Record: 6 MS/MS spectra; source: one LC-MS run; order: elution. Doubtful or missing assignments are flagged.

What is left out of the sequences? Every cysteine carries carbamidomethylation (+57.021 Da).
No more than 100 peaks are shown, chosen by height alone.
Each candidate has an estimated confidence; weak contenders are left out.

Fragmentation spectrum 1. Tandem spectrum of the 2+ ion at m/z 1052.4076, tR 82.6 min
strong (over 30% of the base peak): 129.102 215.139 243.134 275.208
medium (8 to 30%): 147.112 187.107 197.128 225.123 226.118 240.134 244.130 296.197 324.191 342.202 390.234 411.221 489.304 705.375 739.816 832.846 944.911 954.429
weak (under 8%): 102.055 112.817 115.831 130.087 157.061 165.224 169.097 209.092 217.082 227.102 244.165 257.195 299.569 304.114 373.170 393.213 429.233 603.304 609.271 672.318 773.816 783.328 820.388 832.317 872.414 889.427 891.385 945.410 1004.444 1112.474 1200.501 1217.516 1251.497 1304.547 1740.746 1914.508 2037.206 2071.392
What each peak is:
y1 +K 147.112
y2 +K 275.208
y3 +D 390.234
y4 +V 489.304
y6 +SE 705.375
b2 +EL 243.134
b3 +V 342.202
b4 +S 429.233
b6 +SS 603.304
y1-H2O 129.102
y1-NH3 130.087
y2-H2O 257.195
y8-H3PO4 889.427
y9-H3PO4 1004.444
y16-H3PO4++ 832.317
b2-H2O 225.123
b3-H2O 324.191
b4-H2O 411.221
b7-H2O 672.318
a1 102.055
a2 215.139
internal VS-H2O 169.097
internal VS 187.107
internal SE 217.082
internal DK 244.130
Best candidate: ELVSSSSSGS(ph)DS(ph)DSEVDKK isolated at M+1 - 35%; ELVSSSS(ph)SGSDS(ph)DSEVDKK isolated at M+1 - 25%; ELVSSSSS(ph)GSDS(ph)DSEVDKK isolated at M+1 - 25%; ELVSSS(ph)SSGSDS(ph)DSEVDKK isolated at M+1 - 5%
Too few site-determining ions to place the modification firmly.
Protein match: Activated RNA polymerase II transcriptional coactivator p15 (SUB1, P53999); Neutral mass: 2102.801 Da (M+1 peak)

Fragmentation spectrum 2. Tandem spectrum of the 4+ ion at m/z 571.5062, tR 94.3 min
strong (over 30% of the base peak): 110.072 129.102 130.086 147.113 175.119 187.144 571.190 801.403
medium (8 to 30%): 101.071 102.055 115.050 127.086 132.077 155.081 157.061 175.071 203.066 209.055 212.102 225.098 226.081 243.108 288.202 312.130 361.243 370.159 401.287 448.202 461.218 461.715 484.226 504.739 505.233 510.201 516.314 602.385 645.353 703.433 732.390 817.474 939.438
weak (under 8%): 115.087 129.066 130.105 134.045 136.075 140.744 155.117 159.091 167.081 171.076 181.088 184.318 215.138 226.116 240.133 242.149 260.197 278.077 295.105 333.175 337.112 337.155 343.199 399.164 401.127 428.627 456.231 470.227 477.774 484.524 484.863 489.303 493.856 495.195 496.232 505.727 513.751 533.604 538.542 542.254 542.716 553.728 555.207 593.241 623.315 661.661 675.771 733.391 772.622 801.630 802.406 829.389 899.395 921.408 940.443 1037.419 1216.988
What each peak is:
y1 +K 147.113
y2 +L 260.197
y3 +T 361.243
y4 +Q 489.303
y5 +L 602.385
y6 +T 703.433
y7 +N 817.474
y8++ +H 477.774
b2 +SD 203.066
y1-H2O 129.102
y1-NH3 130.086
b7-H3PO4++ 370.159
b9-H3PO4++ 510.201
a2 175.071
internal SHS 312.130
internal TLQ 343.199
Q immonium 101.071
H immonium 110.072
y1-H2O isotope 130.105
Best candidate: SDSHSRS(ph)LS(ph)PNHNTLQTLK isolated at M+1 - 45%; SDSHS(ph)RSLS(ph)PNHNTLQTLK isolated at M+1 - 25%; SDS(ph)HSRSLS(ph)PNHNTLQTLK isolated at M+1 - 20%
Too few site-determining ions to place the modification firmly.
Protein match: E3 ubiquitin-protein ligase MYCBP2 (MYCBP2, O75592); Neutral mass: 2281.996 Da (M+1 peak)

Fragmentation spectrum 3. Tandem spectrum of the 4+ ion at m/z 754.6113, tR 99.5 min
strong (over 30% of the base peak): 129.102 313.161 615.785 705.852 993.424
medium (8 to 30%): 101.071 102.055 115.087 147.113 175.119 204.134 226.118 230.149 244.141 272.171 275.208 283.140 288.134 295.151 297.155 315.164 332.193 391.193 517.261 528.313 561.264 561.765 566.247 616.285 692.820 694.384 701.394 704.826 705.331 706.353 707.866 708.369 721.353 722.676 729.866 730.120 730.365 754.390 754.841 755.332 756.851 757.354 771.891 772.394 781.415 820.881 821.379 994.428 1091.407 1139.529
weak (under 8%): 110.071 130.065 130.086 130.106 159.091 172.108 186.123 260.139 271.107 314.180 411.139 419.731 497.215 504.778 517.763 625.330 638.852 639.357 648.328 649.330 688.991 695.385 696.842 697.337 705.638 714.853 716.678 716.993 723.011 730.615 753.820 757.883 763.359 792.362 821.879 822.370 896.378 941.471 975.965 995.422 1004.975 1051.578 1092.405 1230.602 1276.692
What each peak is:
y1 +K 147.113
y2 +G 204.134
y3 +Q 332.193
y5 +PV 528.313
y7 +PS(ph) 792.362
b2 +RS 244.141
b3 +S(ph) 411.139
b10++ 566.247
b11++ +V 615.785
b13++ +PG 692.820
b14++ +Q 756.851
b15++ +Q 820.881
y1-H2O 129.102
y1-NH3 130.086
y2-H2O 186.123
y3-H2O 314.180
y3-NH3 315.164
y7-H3PO4 694.384
y8-H3PO4 781.415
y13-H3PO4 1276.692
y13-H3PO4++ 638.852
b3-H3PO4 313.161
b10-H3PO4++ 517.261
b14-H3PO4++ 707.866
b15-H3PO4++ 771.891
p-H3PO4++++ 729.866
internal PGQ 283.140
internal PQA 297.155
Q immonium 101.071
y1-H2O isotope 130.106
b10-H3PO4++ isotope 517.763
b11++ isotope 616.285
y13-H3PO4++ isotope 639.357
y7-H3PO4 isotope 695.385
b14-H3PO4++ isotope 708.369
p-H3PO4++++ isotope 730.120
p-H3PO4++++ 2nd isotope 730.365
p-H3PO4++++ 3rd isotope 730.615
b14++ isotope 757.354
b15-H3PO4++ isotope 772.394
b15++ isotope 821.379
b15++ 2nd isotope 821.879
Best candidate: RSS(ph)PSARPPDVPGQQPQAAKSPS(ph)PVQGK isolated at M+1 - 90%
Molecular formula: C121H202N40O46P2; Backbone bonds with an ion: 12 of 27; Protein match: E3 ubiquitin-protein ligase ZFP91 (ZFP91, Q96JP5); Neutral mass: 3014.416 Da (M+1 peak)

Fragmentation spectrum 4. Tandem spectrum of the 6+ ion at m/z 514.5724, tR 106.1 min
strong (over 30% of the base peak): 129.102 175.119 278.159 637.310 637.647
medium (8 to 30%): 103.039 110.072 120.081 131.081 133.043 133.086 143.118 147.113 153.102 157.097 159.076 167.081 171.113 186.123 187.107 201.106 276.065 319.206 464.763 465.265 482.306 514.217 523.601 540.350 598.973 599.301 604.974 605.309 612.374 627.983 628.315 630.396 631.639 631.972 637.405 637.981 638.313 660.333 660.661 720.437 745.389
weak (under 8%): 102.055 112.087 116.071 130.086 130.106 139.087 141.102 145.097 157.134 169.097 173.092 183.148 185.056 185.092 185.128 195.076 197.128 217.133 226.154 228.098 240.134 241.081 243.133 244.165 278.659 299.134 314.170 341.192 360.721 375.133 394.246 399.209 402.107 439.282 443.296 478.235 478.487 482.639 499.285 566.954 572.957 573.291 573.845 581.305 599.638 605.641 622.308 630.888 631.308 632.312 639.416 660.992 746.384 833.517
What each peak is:
y1 +R 175.119
y4++ +SHR 278.159
y13+++ 523.601
y15+++ +PF 604.974
b2 +VA 171.113
b8 631.308
b2-H2O 153.102
b3-H2O 240.134
a2 143.118
internal CDV 375.133
H immonium 110.072
R-NH3 immonium 112.087
F immonium 120.081
C(cam) immonium 133.043
y4++ isotope 278.659
y15+++ isotope 605.309
y15+++ 2nd isotope 605.641
b8 isotope 632.312
Best candidate: VASASAGSCDVPS(ph)PFNHRPGSHLDSHRR isolated at M+1 - 25%; VAS(ph)ASAGSCDVPSPFNHRPGSHLDSHRR isolated at M+1 - 10%; VASAS(ph)AGSCDVPSPFNHRPGSHLDSHRR isolated at M+1 - 10%; VASASAGS(ph)CDVPSPFNHRPGSHLDSHRR isolated at M+1 - 5%
Too few site-determining ions to place the modification firmly.
Neutral mass: 3081.391 Da (M+1 peak)

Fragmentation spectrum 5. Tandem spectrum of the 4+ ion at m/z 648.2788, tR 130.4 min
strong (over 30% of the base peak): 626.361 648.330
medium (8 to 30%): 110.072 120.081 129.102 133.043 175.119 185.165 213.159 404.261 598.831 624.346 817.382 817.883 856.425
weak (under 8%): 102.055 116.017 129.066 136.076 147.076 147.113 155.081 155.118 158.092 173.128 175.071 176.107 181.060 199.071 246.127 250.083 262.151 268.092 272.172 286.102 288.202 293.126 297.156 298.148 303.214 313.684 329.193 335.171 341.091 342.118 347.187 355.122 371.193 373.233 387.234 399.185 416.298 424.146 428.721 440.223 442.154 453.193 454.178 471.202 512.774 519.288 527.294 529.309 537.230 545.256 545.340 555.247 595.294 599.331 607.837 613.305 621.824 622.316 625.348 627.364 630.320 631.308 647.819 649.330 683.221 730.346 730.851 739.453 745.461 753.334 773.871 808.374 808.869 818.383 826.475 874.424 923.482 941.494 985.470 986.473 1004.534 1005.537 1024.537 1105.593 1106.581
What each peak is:
y1 +K 147.113
y2 +R 303.214
y3 +L 416.298
y4 +E 545.340
y6 +SL 745.461
y6++ 373.233
y9 +SGD 1004.534
y10 +T 1105.593
y11++ +H 621.824
y13++ +GC 730.346
y14++ +S 773.871
y15++ +S 817.382
y15+++ 545.256
b5 683.221
y1-H2O 129.102
y11-NH3++ 613.305
y15-H2O++ 808.374
b4-H3PO4 471.202
E immonium 102.055
H immonium 110.072
C(cam) immonium 133.043
y13++ isotope 730.851
y15-H2O++ isotope 808.869
y15++ isotope 817.883
y15++ 2nd isotope 818.383
y9 isotope 1005.537
Best candidate: QCS(ph)LNCISSGCHTSGDSLELRK isolated at M+1 - 95%
Molecular formula: C98H166N33O41PS3; Backbone bonds with an ion: 12 of 21; Protein match: Protein TASOR 2 (TASOR2, Q5VWN6); Neutral mass: 2589.086 Da (M+1 peak)

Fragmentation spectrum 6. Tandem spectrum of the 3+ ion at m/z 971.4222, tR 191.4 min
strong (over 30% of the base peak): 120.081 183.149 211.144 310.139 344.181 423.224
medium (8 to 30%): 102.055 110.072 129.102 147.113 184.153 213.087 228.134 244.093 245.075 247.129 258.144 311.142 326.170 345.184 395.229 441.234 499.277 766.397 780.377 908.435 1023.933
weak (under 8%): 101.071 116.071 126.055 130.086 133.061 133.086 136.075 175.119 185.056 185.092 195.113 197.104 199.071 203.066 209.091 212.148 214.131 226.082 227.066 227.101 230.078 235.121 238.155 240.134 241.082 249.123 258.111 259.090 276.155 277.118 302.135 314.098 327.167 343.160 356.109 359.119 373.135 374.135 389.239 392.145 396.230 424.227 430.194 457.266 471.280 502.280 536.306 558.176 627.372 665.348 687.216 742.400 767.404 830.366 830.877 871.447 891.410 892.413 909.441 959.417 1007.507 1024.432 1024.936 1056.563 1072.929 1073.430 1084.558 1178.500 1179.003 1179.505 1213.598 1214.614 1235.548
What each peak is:
y2 +LD 247.129
y3 +P 344.181
y4 +L 457.266
y7 +PPD 766.397
b2 +GR 214.131
b4 +WV 499.277
b5 +K 627.372
b6 +D 742.400
b7 +E 871.447
b9 +NV 1084.558
b10 +E 1213.598
b17++ 1072.929
y3-H2O 326.170
b2-NH3 197.104
b14-H3PO4++ 830.366
b16-H3PO4++ 959.417
b17-H3PO4++ 1023.933
b20-H3PO4++ 1178.500
a4 471.280
a9 1056.563
internal PPD 310.139
internal ENV 343.160
internal DEN 359.119
internal EFD-H2O 374.135
internal EFD 392.145
internal PPDL 423.224
internal PDLPL 536.306
E immonium 102.055
F immonium 120.081
internal PPD isotope 311.142
y3 isotope 345.184
internal PPDL isotope 424.227
y7 isotope 767.404
b17-H3PO4++ isotope 1024.432
b17-H3PO4++ 2nd isotope 1024.936
b17++ isotope 1073.430
b20-H3PO4++ isotope 1179.003
b20-H3PO4++ 2nd isotope 1179.505
Best candidate: GRWVKDENVEFDS(ph)DEEEPPDLPLD isolated at M+2 - 99%
Molecular formula: C123H181N30O50P; Backbone bonds with an ion: 11 of 23; Protein match: Sodium channel modifier 1 (SCNM1, Q9BWG6); Neutral mass: 2911.245 Da (M+2 peak)

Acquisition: Origin (species): Homo sapiens. Sample details: health: multiple myeloma; strain: AMO-1; extract: phosphopeptide enrichment (Fe3+-IMAC). For digestion, trypsin was used. The instrument was Q Exactive Plus, and the fragmentation method was HCD.